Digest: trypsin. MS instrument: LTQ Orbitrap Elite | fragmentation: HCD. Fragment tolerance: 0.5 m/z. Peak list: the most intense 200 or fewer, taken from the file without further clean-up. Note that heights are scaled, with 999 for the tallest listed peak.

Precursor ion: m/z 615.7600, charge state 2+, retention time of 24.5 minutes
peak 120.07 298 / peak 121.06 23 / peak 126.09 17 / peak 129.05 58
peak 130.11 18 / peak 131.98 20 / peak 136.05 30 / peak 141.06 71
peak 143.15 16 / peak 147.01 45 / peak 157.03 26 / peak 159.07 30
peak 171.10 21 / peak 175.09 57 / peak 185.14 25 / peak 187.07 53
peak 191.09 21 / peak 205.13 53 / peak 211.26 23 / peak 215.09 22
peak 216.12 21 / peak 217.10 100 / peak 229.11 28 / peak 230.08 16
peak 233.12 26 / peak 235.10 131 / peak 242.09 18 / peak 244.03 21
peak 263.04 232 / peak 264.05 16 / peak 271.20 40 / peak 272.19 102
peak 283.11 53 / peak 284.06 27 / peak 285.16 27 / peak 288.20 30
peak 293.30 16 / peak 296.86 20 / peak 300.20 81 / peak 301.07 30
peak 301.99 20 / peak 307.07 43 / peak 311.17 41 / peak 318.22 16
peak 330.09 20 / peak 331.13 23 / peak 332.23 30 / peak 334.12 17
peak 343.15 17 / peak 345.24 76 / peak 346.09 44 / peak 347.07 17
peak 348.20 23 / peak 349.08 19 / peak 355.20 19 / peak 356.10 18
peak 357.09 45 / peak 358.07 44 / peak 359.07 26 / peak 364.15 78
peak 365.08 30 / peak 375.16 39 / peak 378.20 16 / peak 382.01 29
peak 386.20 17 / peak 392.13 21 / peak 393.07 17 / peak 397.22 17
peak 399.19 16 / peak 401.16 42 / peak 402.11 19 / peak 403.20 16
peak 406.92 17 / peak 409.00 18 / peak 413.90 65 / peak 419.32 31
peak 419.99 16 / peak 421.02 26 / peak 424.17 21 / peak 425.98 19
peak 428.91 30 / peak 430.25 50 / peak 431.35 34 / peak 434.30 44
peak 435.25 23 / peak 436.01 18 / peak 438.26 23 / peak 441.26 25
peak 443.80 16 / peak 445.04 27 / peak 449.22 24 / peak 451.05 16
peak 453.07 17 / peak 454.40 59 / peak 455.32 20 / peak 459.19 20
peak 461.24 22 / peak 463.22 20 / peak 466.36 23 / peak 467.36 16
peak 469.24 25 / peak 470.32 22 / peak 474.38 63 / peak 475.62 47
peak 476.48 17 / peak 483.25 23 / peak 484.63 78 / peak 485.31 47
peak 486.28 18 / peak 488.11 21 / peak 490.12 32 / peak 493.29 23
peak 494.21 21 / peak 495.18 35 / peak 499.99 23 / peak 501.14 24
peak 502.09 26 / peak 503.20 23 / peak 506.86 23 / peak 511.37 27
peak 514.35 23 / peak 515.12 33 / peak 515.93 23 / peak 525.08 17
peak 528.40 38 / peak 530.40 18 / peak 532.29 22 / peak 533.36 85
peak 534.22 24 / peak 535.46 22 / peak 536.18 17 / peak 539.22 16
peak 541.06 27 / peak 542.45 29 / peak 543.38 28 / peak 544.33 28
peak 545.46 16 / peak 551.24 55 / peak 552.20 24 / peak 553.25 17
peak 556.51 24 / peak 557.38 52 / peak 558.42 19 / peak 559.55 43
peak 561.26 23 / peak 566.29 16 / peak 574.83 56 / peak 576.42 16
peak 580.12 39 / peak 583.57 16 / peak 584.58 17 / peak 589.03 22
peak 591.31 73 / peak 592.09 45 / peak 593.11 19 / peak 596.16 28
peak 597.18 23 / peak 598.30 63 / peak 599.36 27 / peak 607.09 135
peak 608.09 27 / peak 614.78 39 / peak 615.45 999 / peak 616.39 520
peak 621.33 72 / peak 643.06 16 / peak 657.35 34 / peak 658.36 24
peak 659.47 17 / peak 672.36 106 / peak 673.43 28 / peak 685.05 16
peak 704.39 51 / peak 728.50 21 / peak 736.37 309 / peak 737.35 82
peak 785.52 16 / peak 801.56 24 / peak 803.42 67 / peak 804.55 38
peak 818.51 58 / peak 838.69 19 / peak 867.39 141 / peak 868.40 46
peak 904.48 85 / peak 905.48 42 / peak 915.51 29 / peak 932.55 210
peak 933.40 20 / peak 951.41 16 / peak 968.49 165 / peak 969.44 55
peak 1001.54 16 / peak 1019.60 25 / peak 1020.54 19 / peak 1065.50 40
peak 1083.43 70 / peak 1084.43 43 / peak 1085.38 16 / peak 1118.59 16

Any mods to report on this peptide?
Yes, the peptide has oxidation on M6.

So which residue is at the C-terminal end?
That is arginine (R).

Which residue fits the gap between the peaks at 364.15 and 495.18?
The difference is 131.03, which corresponds to methionine (M), residue mass 131.04.

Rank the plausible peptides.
{"FDTMDM[Oxidation]EGLR": "near certain"}

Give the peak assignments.
175.09 y1, 235.10 a2, 263.04 b2, 271.20 y2-NH3, 288.20 y2, 311.17 y5++, 345.24 y3, 364.15 b3, 434.30 y7++, 474.38 y4, 495.18 b4, 607.09 p-H2O++, 621.33 y5, 736.37 y6, 737.35 y6 isotope, 867.39 y7, 951.41 y8-NH3, 968.49 y8, 969.44 y8 isotope, 1065.50 y9-H2O, 1083.43 y9, 1084.43 y9 isotope